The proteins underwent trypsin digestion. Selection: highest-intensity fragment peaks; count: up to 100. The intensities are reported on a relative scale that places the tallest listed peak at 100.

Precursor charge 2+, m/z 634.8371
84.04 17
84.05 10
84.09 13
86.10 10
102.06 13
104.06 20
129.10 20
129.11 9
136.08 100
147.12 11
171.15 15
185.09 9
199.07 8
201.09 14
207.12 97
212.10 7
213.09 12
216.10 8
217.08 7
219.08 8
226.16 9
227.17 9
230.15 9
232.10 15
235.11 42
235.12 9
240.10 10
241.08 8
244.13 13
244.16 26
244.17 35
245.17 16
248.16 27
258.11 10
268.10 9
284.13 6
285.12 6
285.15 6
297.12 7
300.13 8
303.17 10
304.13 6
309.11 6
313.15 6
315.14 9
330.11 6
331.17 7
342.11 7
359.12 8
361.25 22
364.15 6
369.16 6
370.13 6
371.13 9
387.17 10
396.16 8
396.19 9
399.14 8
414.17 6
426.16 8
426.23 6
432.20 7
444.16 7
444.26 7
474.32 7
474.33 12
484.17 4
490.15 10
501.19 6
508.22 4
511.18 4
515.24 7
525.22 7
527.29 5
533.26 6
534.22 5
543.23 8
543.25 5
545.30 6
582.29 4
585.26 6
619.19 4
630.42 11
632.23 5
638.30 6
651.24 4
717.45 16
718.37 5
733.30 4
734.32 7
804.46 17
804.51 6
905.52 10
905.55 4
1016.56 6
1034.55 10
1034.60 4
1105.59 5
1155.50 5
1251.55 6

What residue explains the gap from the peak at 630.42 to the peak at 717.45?
The difference is 87.03, which corresponds to serine (S), residue mass 87.03.

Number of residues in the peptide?
Peptide length = 12 residues.

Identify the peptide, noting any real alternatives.
YAETSSGVLLTK
Reliability: near certain

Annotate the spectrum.
84.04 = E-H2O immonium, 129.10 = y1-H2O, 136.08 = Y immonium, 207.12 = a2, 230.15 = y2-H2O, 235.11 = b2, 248.16 = y2, 361.25 = y3, 364.15 = b3, 444.26 = y9-H2O^2, 474.33 = y4, 534.22 = b5-H2O, 630.42 = y6, 717.45 = y7, 905.52 = y9, 1016.56 = y10-H2O, 1105.59 = y11

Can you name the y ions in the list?
y2, y3, y4, y6, y7, y9 and y11.

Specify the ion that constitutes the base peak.
The peak at m/z 136.08 comes from Y immonium, that is, the immonium ion of tyrosine.